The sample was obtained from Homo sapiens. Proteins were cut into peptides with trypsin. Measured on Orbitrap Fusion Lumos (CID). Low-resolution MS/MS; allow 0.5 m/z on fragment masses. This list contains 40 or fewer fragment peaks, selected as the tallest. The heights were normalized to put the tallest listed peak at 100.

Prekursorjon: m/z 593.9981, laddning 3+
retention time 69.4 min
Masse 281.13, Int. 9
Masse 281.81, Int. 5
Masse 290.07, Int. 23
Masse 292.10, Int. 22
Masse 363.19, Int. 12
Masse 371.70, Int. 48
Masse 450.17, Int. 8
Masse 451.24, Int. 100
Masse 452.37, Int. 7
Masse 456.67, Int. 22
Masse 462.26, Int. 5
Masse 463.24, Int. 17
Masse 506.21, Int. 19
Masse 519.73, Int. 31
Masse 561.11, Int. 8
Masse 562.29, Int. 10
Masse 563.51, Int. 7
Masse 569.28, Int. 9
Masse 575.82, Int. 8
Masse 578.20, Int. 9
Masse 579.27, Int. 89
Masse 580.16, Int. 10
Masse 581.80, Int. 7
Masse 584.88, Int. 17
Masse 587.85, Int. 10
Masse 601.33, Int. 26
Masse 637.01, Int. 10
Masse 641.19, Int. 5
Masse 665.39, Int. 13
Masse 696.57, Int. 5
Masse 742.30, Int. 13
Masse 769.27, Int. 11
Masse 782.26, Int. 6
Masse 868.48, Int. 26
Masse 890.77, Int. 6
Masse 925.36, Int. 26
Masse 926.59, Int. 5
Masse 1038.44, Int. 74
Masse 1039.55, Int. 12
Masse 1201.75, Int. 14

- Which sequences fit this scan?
  1. DPLNETVVGLYQK(tmtpro) (confidence 0.99)

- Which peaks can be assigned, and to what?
  y1 = 451.24, y2 = 579.27, b10 = 1038.44, y3++ = 371.70, b10++ = 519.73, b9 = 925.36, b11++ = 601.33, b8 = 868.48, y2++ = 290.07, y5++ = 456.67, y6++ = 506.21, b9++ = 463.24, y3 = 742.30, b12++ = 665.39, b10 M+1 = 1039.55, b7 = 769.27, y2 M+1 = 580.16, y2-NH3 = 562.29, b5 = 569.28, y1 M+1 = 452.37

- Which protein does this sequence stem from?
  Myosin-2 (MYH2, Q9UKX2), residues 602 to 614; it is shared, with other genes numbering 5.

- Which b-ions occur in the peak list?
  b5, b7, b8, b9, b10, b11 and b12.